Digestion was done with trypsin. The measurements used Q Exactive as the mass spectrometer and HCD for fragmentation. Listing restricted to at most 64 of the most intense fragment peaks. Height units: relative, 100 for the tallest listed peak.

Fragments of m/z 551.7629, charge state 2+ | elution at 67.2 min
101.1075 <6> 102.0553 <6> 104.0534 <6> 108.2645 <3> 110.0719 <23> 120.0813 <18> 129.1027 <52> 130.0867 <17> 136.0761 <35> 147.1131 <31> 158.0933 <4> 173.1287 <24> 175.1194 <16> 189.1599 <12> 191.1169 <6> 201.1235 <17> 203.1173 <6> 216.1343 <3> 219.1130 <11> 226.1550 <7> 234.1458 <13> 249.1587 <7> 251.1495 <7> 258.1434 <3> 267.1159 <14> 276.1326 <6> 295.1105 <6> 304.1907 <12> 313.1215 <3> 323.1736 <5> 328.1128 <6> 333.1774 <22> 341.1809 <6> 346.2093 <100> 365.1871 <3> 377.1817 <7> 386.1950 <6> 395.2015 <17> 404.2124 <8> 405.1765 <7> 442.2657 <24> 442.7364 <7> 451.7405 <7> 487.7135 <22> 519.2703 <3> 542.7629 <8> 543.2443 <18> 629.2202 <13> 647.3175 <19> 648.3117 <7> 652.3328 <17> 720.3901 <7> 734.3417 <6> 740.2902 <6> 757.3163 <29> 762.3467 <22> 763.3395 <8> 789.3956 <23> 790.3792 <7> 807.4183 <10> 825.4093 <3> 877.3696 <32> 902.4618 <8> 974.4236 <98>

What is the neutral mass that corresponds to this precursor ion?
By the relation M = (m/z − 1.00728) × 2, M is 1101.511 Da.

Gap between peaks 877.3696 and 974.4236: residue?
The step is 97.0540; proline (P) has residue mass 97.0528 and matches it.

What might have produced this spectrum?
KPDDYEHAK
Match probability: 0.99

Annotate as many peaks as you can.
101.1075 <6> [a1] 102.0553 <6> [Imm-E] 104.0534 <6> [?] 108.2645 <3> [?] 110.0719 <23> [Imm-H] 120.0813 <18> [?] 129.1027 <52> [y1-H2O] 130.0867 <17> [y1-NH3] 136.0761 <35> [Imm-Y] 147.1131 <31> [y1] 158.0933 <4> [?] 173.1287 <24> [?] 175.1194 <16> [?] 189.1599 <12> [?] 191.1169 <6> [?] 201.1235 <17> [y2-NH3] 203.1173 <6> [?] 216.1343 <3> [?] 219.1130 <11> [?] 226.1550 <7> [b2] 234.1458 <13> [?] 249.1587 <7> [?] 251.1495 <7> [?] 258.1434 <3> [?] 267.1159 <14> [?] 276.1326 <6> [?] 295.1105 <6> [?] 304.1907 <12> [?] 313.1215 <3> [?] 323.1736 <5> [b3-H2O] 328.1128 <6> [int(PDD)] 333.1774 <22> [?] 341.1809 <6> [b3] 346.2093 <100> [?] 365.1871 <3> [?] 377.1817 <7> [?] 386.1950 <6> [?] 395.2015 <17> [?] 404.2124 <8> [?] 405.1765 <7> [?] 442.2657 <24> [?] 442.7364 <7> [?] 451.7405 <7> [?] 487.7135 <22> [y8++] 519.2703 <3> [?] 542.7629 <8> [prec-H2O++] 543.2443 <18> [prec-NH3++] 629.2202 <13> [?] 647.3175 <19> [y5] 648.3117 <7> [?] 652.3328 <17> [?] 720.3901 <7> [?] 734.3417 <6> [?] 740.2902 <6> [?] 757.3163 <29> [?] 762.3467 <22> [y6] 763.3395 <8> [?] 789.3956 <23> [?] 790.3792 <7> [?] 807.4183 <10> [?] 825.4093 <3> [?] 877.3696 <32> [y7] 902.4618 <8> [?] 974.4236 <98> [y8]